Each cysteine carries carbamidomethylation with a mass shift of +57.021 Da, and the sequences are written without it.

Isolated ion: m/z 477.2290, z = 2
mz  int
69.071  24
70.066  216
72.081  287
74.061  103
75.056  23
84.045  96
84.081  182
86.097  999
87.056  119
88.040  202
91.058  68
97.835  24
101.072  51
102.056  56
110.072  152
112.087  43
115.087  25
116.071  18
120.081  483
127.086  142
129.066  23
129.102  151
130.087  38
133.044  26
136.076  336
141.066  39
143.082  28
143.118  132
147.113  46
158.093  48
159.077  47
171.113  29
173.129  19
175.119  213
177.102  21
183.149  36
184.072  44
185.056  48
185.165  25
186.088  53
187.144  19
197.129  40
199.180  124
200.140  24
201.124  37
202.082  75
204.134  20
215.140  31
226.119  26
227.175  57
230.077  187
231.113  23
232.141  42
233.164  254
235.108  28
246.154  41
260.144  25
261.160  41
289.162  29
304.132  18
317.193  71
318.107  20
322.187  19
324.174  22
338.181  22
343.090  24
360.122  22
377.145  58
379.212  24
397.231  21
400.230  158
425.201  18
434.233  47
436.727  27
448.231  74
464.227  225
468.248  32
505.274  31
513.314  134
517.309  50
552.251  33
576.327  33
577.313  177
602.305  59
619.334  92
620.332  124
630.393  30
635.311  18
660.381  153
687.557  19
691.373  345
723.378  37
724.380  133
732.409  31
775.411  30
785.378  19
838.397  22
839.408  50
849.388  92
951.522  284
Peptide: NDFIM[+15.9949]AAR
Estimated probability: 99%
Mods: oxidation on M5; Formula: C40H64N12O13S; Theoretical neutral mass: 952.4437 Da; Matched intensity: 42%; Protein match: Pterin-4-alpha-carbinolamine dehydratase (phhB, P43335); Protein positions: 99-106; Organism: Pseudomonas aeruginosa; Order not shown by the fragments: none
Peak labels:
175.119  y1
246.154  y2
317.193  y3
464.227  y4
577.313  y5
289.162  y5(2+)
724.380  y6
839.408  y7
230.077  b2
377.145  b3
158.093  y1-NH3
400.230  y4-CH4SO
513.314  y5-CH4SO
660.381  y6-CH4SO
775.411  y7-CH4SO
360.122  b3-NH3
87.056  a1
202.082  a2
86.097  Imm-L/I
88.040  Imm-D
112.087  Imm-R-NH3
120.081  Imm-F

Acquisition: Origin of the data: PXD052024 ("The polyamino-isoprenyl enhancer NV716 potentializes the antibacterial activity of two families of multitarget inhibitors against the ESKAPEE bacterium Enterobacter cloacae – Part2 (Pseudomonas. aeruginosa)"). Sample from Pseudomonas aeruginosa BWHPSA046. Target proteins of the cyclophostin/cyclipostin analog inhibitor probe CyC32yne were captured from a total lysate of Pseudomonas aeruginosa PAO1 by click-chemistry activity-based protein profiling. Probe-treated lysate was compared with a DMSO control lysate by label-free proteomics. Recorded for this sample: strain: PAO1; material: total cell lysate; extract: streptavidin enrichment of desthiobiotin-clicked proteins. The peptides come from proteins digested with trypsin. Instrument used: Q Exactive Plus. Note that fragments of known charge are reported as if singly charged.